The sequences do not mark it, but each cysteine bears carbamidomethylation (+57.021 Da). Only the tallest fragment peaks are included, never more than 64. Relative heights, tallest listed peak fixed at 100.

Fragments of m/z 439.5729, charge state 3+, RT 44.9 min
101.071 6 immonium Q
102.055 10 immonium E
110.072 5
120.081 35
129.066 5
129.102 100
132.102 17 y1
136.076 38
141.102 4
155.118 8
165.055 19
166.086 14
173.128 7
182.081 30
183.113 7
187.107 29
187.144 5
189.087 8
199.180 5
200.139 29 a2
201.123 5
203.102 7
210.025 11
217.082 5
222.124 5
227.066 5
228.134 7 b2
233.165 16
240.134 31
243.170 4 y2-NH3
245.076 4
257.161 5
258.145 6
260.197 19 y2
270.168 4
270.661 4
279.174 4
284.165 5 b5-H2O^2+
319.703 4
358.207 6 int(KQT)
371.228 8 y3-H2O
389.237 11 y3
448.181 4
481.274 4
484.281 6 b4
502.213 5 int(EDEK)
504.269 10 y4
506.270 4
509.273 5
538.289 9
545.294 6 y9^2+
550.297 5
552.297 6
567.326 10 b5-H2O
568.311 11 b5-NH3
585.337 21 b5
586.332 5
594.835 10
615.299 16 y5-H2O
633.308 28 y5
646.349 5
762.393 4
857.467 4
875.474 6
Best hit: NIKQTVEDEKL 99%
Elemental formula: C56H97N15O21
Theoretical neutral mass: 1315.6983 Da
Intensity explained: 32%
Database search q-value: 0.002
Protein match: Heat shock-related 70 kDa protein 2 (HSPA2, P54652)

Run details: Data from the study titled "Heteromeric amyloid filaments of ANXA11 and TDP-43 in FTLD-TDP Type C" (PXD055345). This one is from Homo sapiens. Experimental condition: material: prefrontal cortex, sarkosyl-insoluble filament extract; clinical group: FTLD-TDP type C; extract: sarkosyl-insoluble, chymotrypsin digest; fraction: 1. Protease for the digest: chymotrypsin. The fragmentation method was HCD, and the measurements were made on Q Exactive Plus.